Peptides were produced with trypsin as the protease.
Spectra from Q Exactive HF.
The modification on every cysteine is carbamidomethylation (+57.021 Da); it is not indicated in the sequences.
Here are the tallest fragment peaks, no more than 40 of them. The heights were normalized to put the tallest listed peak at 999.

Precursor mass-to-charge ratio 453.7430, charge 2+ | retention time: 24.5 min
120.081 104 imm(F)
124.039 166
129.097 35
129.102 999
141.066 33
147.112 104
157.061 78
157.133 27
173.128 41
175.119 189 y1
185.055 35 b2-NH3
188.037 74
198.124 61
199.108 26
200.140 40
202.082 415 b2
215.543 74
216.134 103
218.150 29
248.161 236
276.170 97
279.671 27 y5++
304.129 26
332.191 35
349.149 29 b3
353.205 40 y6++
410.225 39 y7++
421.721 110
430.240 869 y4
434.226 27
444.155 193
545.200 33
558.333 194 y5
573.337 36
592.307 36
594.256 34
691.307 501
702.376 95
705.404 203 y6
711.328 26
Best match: SNFKPSAR
Confidence in the match: 0.98
Calculated monoisotopic mass: 905.4719 Da | Matched intensity: 39% | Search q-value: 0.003 | Precursor neutral mass: 905.471 Da | Residues the ladder does not order: P5-A7